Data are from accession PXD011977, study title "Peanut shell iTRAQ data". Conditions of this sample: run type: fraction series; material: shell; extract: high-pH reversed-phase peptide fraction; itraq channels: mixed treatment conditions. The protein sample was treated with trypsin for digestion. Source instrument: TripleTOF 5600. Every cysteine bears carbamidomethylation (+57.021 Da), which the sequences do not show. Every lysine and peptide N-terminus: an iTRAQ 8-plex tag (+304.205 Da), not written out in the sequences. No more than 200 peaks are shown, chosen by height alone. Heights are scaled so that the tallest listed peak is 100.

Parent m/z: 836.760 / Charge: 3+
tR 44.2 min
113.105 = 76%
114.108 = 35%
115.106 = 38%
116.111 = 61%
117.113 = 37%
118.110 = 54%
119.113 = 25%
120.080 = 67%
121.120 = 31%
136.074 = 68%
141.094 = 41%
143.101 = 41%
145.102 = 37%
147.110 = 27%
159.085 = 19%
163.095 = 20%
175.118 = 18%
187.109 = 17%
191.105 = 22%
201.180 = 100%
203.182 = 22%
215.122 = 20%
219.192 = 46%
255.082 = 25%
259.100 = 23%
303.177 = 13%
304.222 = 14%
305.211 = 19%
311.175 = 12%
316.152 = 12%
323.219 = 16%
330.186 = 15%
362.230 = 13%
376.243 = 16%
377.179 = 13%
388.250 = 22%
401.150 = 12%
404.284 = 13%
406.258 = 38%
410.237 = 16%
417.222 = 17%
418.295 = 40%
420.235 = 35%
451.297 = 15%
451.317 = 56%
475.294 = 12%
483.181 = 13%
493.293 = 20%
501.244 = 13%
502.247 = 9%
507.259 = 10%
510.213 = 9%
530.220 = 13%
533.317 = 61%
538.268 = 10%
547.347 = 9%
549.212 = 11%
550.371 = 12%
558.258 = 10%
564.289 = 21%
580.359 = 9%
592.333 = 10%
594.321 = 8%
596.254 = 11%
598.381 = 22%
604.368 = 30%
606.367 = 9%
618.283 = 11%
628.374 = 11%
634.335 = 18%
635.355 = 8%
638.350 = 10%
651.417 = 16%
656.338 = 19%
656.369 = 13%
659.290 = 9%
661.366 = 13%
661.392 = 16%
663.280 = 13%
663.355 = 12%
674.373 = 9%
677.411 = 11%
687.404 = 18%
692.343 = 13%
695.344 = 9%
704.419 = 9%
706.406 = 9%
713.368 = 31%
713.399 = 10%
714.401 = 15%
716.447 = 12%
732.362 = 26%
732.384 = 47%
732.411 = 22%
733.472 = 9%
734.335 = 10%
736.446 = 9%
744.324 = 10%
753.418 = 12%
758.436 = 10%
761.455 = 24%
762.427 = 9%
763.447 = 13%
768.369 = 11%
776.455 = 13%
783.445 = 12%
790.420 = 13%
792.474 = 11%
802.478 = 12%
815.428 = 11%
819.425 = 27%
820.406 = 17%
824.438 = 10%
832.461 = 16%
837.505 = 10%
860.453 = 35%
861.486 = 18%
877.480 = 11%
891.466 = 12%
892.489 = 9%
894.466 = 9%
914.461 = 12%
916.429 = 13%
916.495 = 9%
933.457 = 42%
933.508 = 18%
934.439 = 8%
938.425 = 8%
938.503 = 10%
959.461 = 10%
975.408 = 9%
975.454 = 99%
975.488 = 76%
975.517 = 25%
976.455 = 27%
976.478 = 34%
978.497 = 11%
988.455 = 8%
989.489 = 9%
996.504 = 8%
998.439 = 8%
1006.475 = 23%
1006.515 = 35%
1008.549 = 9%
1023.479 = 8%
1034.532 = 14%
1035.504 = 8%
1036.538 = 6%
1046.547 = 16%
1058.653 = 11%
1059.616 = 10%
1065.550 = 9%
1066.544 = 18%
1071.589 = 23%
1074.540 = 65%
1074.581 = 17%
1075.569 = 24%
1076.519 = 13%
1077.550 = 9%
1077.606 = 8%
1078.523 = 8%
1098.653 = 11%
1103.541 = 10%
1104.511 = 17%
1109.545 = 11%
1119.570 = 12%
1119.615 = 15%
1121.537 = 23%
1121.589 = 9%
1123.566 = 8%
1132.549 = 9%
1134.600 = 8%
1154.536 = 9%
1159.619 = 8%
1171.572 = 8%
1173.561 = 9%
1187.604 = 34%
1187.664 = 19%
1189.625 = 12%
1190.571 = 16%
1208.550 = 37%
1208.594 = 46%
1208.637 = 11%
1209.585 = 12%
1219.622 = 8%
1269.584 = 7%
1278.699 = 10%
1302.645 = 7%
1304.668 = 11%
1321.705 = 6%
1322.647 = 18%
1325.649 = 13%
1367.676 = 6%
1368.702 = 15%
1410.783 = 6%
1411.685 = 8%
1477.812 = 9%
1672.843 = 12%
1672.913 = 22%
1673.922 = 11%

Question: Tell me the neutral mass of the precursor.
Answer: 2507.258 Da, obtained as 3 × (m/z − 1.00728).

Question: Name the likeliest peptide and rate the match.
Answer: TSYGFDVLLSSTNSPAFNAGR (confidence 0.99)

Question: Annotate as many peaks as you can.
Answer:
113.105	reporter ion
114.108	reporter ion
115.106	reporter ion
116.111	reporter ion
117.113	reporter ion
118.110	reporter ion
119.113	reporter ion
121.120	reporter ion
136.074	immonium Y
175.118	y1+
303.177	y3+
305.211	cleaved tag
406.258	b1+
417.222	y4+
493.293	b2+
501.244	int PAFNA
502.247	int PAFNA isotope
564.289	y5+
638.350	b3-H2O+
713.368	b4+
732.384	y7+
819.425	y8+
860.453	b5+
916.429	y9-NH3+
933.457	y9+
975.488	b6+
1046.547	a7+
1074.540	b7+
1103.541	y11-H2O+
1104.511	y11-NH3+
1121.537	y11+
1187.604	b8+
1190.571	y12-H2O+
1208.550	y12+
1672.843	b13-NH3+

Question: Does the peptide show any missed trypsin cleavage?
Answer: Missed sites: 0.